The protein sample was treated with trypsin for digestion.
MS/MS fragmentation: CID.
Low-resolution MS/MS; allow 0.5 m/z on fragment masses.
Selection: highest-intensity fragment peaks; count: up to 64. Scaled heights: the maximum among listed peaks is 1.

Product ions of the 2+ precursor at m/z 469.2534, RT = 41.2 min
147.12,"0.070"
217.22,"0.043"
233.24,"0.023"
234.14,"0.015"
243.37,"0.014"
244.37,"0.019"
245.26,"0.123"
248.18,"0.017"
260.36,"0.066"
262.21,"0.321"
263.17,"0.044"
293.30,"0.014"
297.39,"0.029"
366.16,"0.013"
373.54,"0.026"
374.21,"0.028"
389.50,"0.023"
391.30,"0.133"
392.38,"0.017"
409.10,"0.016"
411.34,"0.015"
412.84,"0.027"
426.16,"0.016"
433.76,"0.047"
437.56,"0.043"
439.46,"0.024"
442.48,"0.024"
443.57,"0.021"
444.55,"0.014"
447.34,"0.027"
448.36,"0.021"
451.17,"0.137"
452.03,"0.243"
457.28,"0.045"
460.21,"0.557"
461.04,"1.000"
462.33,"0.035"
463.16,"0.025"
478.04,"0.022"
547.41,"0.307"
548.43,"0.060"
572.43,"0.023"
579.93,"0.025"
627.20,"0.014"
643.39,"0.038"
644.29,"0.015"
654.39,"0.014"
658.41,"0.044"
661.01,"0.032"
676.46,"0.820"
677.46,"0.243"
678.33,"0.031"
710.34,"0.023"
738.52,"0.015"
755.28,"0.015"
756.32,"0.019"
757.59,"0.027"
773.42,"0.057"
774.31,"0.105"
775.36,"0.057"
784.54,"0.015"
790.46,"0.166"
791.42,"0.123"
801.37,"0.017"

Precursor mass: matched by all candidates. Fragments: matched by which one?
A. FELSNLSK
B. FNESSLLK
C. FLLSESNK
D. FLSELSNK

Selected: B, FNESSLLK.

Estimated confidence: near certain
Labelled peaks: 147.12 is y1 +K | 260.36 is y2 +L | 547.41 is y5 +SSL | 676.46 is y6 +E | 790.46 is y7 +N | 262.21 is b2 +FN | 391.30 is b3 +E | 678.33 is b6 +SSL | 658.41 is y6-H2O | 245.26 is b2-NH3 | 374.21 is b3-NH3 | 774.31 is b7-NH3 | 392.38 is b3 iso1 | 548.43 is y5 iso1 | 677.46 is y6 iso1 | 775.36 is b7-NH3 iso1